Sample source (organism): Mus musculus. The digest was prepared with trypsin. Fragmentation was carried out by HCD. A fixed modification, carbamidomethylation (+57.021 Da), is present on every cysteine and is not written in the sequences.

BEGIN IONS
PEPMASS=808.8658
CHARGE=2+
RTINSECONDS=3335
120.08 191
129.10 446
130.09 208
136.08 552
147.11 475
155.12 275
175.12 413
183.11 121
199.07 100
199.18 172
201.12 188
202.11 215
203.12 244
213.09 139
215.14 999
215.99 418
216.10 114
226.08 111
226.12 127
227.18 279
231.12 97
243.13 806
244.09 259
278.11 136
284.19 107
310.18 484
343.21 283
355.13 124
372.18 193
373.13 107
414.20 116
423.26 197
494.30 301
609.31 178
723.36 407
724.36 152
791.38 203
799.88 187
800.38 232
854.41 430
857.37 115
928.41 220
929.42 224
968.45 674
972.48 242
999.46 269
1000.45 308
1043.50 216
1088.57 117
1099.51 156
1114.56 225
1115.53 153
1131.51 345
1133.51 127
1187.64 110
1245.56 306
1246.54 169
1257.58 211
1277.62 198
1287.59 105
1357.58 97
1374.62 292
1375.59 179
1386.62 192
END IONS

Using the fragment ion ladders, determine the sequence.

A precursor at m/z 808.8658 with charge 2+ means a neutral mass of 1615.717 Da.

y series, C-terminal residue first, counted from water plus a proton (19.018):
y1 147.11: +128.09 = K
y2 310.18: +163.07 = Y
y3 423.26: +113.08 = L/I
y4 494.30: +71.04 = A
y6 723.36: +229.06 = a gap that may be D + N (this step gives no order)
y7 854.41: +131.05 = M
y8 968.45: +114.04 = N
y9 1131.51: +163.06 = Y
y10 1245.56: +114.05 = N
y11 1374.62: +129.06 = E
From the last y ion to the intact peptide (MH+): 242.10 = a gap that may be N + Q (this step gives no order)

b series, read from the N-terminus, starting from a proton (1.007):
b2 243.13: +242.12 = a gap that may be E + L/I, or K + N (this step gives no order)
b3 372.18: +129.05 = E

Combined: {242.12}ENYNM{229.06}ALYK. These steps give only the mass of each gap. Read L as L or I.

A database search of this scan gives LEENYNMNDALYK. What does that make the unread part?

242.12 = LE (calculated 242.127)
229.06 = ND (calculated 229.070)
Total: 1615.719 Da calculated, 1615.717 Da from the precursor.

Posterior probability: 99%
Ions assigned: 129.10 [y_1-18]; 130.09 [y_1-17]; 136.08 [immonium Y]; 147.11 [y_1]; 215.14 [a_2]; 216.10 [internal-EN-28]; 226.08 [internal-EN-18]; 243.13 [b_2]; 244.09 [internal-EN]; 278.11 [internal-NY]; 310.18 [y_2]; 355.13 [internal-EEN-18]; 372.18 [b_3]; 373.13 [internal-EEN]; 414.20 [internal-NDAL]; 423.26 [y_3]; 494.30 [y_4]; 723.36 [y_6]; 854.41 [y_7]; 968.45 [y_8]; 1131.51 [y_9]; 1245.56 [y_10]; 1357.58 [y_11-17]; 1374.62 [y_11]